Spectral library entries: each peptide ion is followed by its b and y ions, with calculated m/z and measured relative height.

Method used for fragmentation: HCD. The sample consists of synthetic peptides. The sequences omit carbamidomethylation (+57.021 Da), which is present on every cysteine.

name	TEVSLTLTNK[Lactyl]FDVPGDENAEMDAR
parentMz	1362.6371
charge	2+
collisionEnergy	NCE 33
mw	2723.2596
#m/z;intensité %;attribution
175.119;7;y1
231.098;15;b2
246.156;40;y2
330.166;8;b3
361.183;5;y3
417.198;3;b4
492.223;6;y4
621.266;5;y5
631.330;2;b6
692.303;4;y6
806.346;6;y7
935.389;16;y8
1050.416;2;y9
1107.437;4;y10
1159.620;5;b10
1204.490;100;y11
1303.558;19;y12
1418.585;12;y13
1565.654;17;y14
1765.770;3;y15
1879.813;4;y16
1980.860;2;y17
//

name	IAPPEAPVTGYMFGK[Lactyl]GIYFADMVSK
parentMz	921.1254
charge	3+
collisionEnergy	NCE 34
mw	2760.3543
#m/z;intensité %;attribution
147.113;24;y1
185.128;13;b2
234.145;52;y2
333.213;21;y3
464.254;26;y4
508.277;6;b5
579.281;11;y5
579.314;25;b6
650.318;35;y6
775.435;8;b8
797.386;58;y7
876.483;7;b9
933.504;19;b10
960.450;100;y8
1043.505;39;y18²⁺
1073.534;24;y9
1096.567;19;b11
1130.555;92;y10
1227.608;11;b12
1264.616;85;b23²⁺
1330.671;8;y11
1387.693;33;y12
1534.761;11;y13
//

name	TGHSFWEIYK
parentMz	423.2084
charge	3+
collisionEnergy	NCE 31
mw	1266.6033
#m/z;intensité %;attribution
147.113;99;y1
159.076;5;b2
296.135;18;b3
310.176;100;y2
358.661;20;b6²⁺
369.695;2;y5²⁺
383.167;22;b4
530.236;26;b5
552.303;55;y4
555.274;4;y8²⁺
583.785;8;y9²⁺
716.315;13;b6
738.382;10;y5
845.358;8;b7
885.451;3;y6
958.442;2;b8
972.483;4;y7
//

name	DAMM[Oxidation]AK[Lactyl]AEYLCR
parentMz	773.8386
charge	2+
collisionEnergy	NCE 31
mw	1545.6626
#m/z;intensité %;attribution
175.119;100;y1
187.071;18;b2
318.112;53;b3
465.147;22;b4
536.184;14;b5
550.225;5;b9²⁺
807.338;1;b7
936.380;2;b8
1212.527;2;b10
//

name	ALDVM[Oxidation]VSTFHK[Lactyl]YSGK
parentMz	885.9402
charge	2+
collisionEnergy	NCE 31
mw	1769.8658
#m/z;intensité %;attribution
147.113;100;y1
185.128;10;b2
204.134;8;y2
291.166;7;y3
300.155;25;b3
399.224;6;b4
454.230;5;y4
546.259;4;b5
563.780;1;y9²⁺
645.328;3;b6
654.346;7;y5
784.377;1;b13²⁺
791.405;5;y6
793.880;3;y13²⁺
850.422;1;y14²⁺
938.473;3;y7
1039.521;3;y8
1126.553;5;y9
1225.621;1;y10
1372.657;2;y11
1586.752;2;y13
//

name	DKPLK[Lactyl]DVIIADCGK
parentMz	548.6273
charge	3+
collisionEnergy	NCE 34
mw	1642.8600
#m/z;intensité %;attribution
147.113;11;y1
204.134;26;y2
244.129;23;b2
275.618;1;y5²⁺
327.695;6;b5²⁺
341.182;1;b3
385.208;16;b6²⁺
434.742;3;b7²⁺
454.266;10;b4
640.858;1;b11²⁺
654.382;25;b5
769.409;100;b6
868.477;91;b7
981.562;34;b8
1094.646;2;b9
//

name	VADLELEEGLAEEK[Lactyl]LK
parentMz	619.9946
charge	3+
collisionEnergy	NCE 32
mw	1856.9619
#m/z;intensité %;attribution
147.113;32;y1
171.113;26;b2
260.197;17;y2
286.140;14;b3
395.221;5;y6²⁺
399.224;14;b4
451.763;1;y7²⁺
460.313;14;y3
528.266;25;b5
589.356;33;y4
641.350;19;b6
718.398;56;y5
770.393;14;b7
789.435;100;y6
844.435;7;y14²⁺
899.436;5;b8
902.519;11;y7
956.457;16;b9
959.541;24;y8
1069.541;5;b10
1088.583;9;y9
1140.578;2;b11
1217.626;6;y10
1269.621;1;b12
1330.710;1;y11
1598.780;1;b14
//

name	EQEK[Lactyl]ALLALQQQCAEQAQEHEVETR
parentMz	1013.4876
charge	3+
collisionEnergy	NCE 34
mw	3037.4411
#m/z;intensité %;attribution
175.119;100;y1
258.108;37;b2
276.167;82;y2
405.209;57;y3
633.320;63;y5
770.379;77;y6
771.388;75;b6
1027.480;56;y8
1098.517;83;y9
1226.576;49;y10
1355.619;41;y11
1426.656;32;y12
1455.207;32;y24²⁺
//

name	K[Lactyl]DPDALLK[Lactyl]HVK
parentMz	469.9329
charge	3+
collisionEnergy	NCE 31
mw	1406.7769
#m/z;intensité %;attribution
147.113;42;y1
192.124;2;y3²⁺
246.181;26;y2
292.182;6;y4²⁺
316.150;83;b2
348.724;15;y5²⁺
356.679;2;b6²⁺
383.240;46;y3
405.266;9;y6²⁺
413.203;5;b3
440.784;13;y7²⁺
498.298;13;y8²⁺
528.230;17;b4
546.824;100;y9²⁺
581.809;1;b9²⁺
583.356;89;y4
599.267;60;b5
604.338;10;y10²⁺
631.343;1;b10²⁺
696.440;91;y5
712.351;23;b6
809.524;26;y6
825.435;6;b7
880.561;25;y7
995.588;21;y8
1025.551;1;b8
//

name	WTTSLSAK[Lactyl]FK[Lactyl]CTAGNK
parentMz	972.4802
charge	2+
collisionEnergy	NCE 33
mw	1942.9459
#m/z;intensité %;attribution
147.113;57;y1
261.156;30;y2
288.134;100;b2
318.177;66;y3
389.214;46;y4
490.262;45;y5
//